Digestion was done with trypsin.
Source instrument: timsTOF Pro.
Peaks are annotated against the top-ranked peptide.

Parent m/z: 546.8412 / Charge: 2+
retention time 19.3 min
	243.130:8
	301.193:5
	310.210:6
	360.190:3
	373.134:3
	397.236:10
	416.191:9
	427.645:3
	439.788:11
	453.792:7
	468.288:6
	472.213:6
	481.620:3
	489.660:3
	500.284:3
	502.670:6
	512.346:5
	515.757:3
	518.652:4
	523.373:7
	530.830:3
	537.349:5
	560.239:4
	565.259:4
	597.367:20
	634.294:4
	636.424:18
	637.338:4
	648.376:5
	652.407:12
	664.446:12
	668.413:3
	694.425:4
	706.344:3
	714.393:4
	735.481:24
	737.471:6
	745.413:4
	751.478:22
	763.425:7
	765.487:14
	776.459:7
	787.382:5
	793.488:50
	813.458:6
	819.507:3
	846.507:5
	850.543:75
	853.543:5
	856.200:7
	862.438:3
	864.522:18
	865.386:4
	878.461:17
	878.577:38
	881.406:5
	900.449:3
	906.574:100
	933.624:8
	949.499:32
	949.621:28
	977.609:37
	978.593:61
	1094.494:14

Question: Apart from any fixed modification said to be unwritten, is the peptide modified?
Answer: No reportable modification.

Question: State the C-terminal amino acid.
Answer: Residue: proline (P).

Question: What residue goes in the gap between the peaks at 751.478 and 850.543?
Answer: With a residue mass of 99.068, valine (V) matches the gap of 99.065.

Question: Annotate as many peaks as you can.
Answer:
652.407 → y6
751.478 → y7 +V
850.543 → y8 +V
243.130 → b2 +IE
597.367 → b5 +VVR
694.425 → b6 +P
793.488 → b7 +V
906.574 → b8 +I
453.792 → b8^2
977.609 → b9 +A
776.459 → b7-NH3
878.577 → a8
310.210 → internal-PVI

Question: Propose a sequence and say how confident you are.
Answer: IEVVRPVIAP
Certainty: secure

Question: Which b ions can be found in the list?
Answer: b2, b5, b6, b7, b8 and b9.

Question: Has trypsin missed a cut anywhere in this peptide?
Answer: None were missed.

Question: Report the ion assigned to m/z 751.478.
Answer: m/z 751.478: y7, the last 7 residues (VRPVIAP), charge 1+.

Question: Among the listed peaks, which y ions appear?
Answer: y6, y7 and y8.